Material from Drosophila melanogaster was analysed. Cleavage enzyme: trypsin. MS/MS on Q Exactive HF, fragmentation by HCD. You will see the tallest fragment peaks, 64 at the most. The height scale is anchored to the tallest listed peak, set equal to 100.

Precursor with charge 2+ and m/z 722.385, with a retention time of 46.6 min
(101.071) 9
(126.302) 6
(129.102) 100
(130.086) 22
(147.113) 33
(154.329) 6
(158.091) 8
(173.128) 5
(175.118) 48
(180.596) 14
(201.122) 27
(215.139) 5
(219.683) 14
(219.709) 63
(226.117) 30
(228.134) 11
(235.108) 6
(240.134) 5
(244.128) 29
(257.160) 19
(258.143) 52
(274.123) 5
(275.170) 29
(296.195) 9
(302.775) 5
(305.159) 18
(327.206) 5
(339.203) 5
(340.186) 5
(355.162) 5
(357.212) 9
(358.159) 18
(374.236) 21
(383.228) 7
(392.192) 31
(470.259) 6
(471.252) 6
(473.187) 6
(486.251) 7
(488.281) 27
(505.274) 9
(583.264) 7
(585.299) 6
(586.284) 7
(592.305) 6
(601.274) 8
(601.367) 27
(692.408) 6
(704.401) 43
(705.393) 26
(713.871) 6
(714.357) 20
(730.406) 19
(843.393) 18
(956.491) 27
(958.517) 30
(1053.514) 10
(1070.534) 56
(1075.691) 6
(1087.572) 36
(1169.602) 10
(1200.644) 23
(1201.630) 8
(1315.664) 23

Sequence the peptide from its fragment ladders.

Precursor (2+) at m/z 722.385: neutral mass 1442.755 Da.

y ions in order from the C-terminus, measured from water plus a proton (19.018):
y1 147.113: +128.095 = K
y2 275.170: +128.057 = Q
y3 374.236: +99.066 = V
y4 488.281: +114.045 = N
y5 601.367: +113.086 = L/I
y6 730.406: +129.039 = E
y8 958.517: +228.111 = a gap, perhaps D + L/I, or E + V, or M + P
y9 1087.572: +129.055 = E
y10 1200.644: +113.072 = L/I
y11 1315.664: +115.020 = D
Delta (MH+ - last y): 128.10 = K

Reading the b ions from the N-terminus, with a proton (1.007) as the start:
b2 244.128: +243.121 = a gap, perhaps D + K, or G + W, or R + S
b3 357.212: +113.084 = L/I
b4 486.251: +129.039 = E
b5 601.274: +115.023 = D
b6 714.357: +113.083 = L/I
b8 956.491: +242.134 = a gap, perhaps E + L/I, or K + N
b9 1070.534: +114.043 = N
b10 1169.602: +99.068 = V
Last b ion to whole peptide (MH+, less water): 256.15 = a gap, perhaps K + Q

The peptide assignment is KDIEDLELNVQK, for which the calculated mass is 1442.762 Da. Caveat: nothing in these steps tells L from I.

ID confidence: high, 99%
Matched peaks: 129.10 = y1-H2O, 1070.53 = b9, 258.14 = y2-NH3, 1087.57 = y9, 147.11 = y1, 226.12 = b2-H2O, 958.52 = y8, 275.17 = y2, 244.13 = b2, 488.28 = y4, 601.37 = y5, 956.49 = b8, 1200.64 = y10, 1315.66 = y11, 130.09 = y1-NH3, 374.24 = y3, 714.36 = b6, 730.41 = y6, 257.16 = y2-H2O, 358.16 = internal DIE, 228.13 = internal LN, 1053.51 = b9-NH3, 1169.60 = b10, 357.21 = b3, 101.07 = immonium Q, 601.27 = b5, 583.26 = b5-H2O, 486.25 = b4, 713.87 = precursor-NH3²⁺, 592.31 = y10-NH3²⁺, 471.25 = y4-NH3, 585.30 = b10²⁺, 470.26 = internal LELN, 473.19 = internal DIED, 339.20 = b3-H2O, 340.19 = b3-NH3